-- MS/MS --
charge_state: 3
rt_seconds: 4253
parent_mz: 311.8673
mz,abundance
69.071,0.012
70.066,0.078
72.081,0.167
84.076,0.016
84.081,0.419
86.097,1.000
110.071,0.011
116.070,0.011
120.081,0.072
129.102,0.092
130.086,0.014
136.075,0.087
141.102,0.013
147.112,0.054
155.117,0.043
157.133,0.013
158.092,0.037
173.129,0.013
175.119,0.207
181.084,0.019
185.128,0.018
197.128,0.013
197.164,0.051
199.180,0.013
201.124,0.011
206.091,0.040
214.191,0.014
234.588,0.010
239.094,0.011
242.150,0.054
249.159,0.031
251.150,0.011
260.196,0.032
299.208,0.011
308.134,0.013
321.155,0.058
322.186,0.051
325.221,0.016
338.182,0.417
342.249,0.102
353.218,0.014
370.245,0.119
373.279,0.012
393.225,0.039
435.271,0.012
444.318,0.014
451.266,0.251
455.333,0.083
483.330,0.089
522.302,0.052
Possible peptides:
  KIGALLYR	confident
Elemental formula: C44H76N12O10
Theoretical neutral mass: 932.5807 Da
Error: -0.7 ppm
Intensity explained: 74%
Cleavages seen: 5 of 7
Protein match: Clathrin heavy chain (CHC1, P22137)
Protein positions: 1515-1522
Protein's organism: Saccharomyces cerevisiae
Precursor neutral mass: 932.580 Da
Fragment matches:
175.119: y1+
338.182: y2+
451.266: y3+
299.208: b3+
370.245: b4+
483.330: b5+
158.092: y1-NH3+
321.155: y2-NH3+
141.102: b3-H2O++
353.218: b4-NH3+
214.191: a2+
342.249: a4+
455.333: a5+
157.133: internal AL-CO
185.128: internal AL
242.150: internal IGA
84.081: imm. K-NH3
86.097: imm. L/I
136.075: imm. Y
Looks chimeric with: LHAAVALIK (3+, m/z 312.54): y1+ 147.112, b2+ 251.150, y2+ 260.196, b3+ 322.186, y3+ 373.279, b4+ 393.225, y4+ 444.318

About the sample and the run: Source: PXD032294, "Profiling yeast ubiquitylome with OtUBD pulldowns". The biological material was derived from Saccharomyces cerevisiae. Sample details: material: whole cell lysate, affinity pulldown eluate; medium: YPD; time: mid-exponential phase. Cleavage enzyme: trypsin. Analysis was carried out on Q Exactive.